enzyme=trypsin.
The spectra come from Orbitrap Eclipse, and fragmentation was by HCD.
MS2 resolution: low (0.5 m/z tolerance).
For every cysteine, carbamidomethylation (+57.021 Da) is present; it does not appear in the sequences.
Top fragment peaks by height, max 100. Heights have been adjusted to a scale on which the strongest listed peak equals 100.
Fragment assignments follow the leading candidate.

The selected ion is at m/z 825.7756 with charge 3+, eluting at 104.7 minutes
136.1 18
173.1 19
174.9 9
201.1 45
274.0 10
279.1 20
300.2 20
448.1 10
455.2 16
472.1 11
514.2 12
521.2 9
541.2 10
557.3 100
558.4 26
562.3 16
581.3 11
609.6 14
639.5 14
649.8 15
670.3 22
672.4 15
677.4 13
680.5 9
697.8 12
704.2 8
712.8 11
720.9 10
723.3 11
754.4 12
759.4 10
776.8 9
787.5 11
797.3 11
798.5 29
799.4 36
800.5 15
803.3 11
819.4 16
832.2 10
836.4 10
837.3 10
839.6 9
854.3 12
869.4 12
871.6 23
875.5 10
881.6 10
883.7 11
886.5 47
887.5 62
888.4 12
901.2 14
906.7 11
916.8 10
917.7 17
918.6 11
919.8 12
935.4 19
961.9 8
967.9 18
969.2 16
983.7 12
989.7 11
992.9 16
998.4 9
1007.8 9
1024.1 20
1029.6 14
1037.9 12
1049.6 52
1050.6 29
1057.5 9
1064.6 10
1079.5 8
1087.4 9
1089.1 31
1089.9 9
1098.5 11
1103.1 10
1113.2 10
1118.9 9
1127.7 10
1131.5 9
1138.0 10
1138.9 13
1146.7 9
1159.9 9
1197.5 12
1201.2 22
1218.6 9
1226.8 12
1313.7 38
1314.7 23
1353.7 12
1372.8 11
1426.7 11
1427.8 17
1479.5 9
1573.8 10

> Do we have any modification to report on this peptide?
Modifications to report: none.

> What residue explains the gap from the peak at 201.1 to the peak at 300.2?
The separation is 99.1, consistent with valine (V) at residue mass 99.1.

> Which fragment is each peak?
557.3 = y5, 1049.6 = y9, 886.5 = y8, 201.1 = b2, 1313.7 = b12, 799.4 = y7, 798.5 = b7, 1050.6 = y9 iso1, 558.4 = y5 iso1, 1314.7 = b12 iso1, 670.3 = y6, 300.2 = b3, 173.1 = a2, 136.1 = immonium Y, 967.9 = y17^2, 917.7 = y16^2, 800.5 = y7 iso1, 639.5 = y11^2, 869.4 = y8-NH3, 1426.7 = b13, 1138.0 = y20^2, 541.2 = b5, 174.9 = y1

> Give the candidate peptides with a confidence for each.
  SLVLQTRPESSDLYSEIPALTR | secure

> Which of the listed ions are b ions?
b2, b3, b5, b7, b12 and b13.

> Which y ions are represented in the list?
y1, y5, y6, y7, y8, y9, y11, y16, y17 and y20.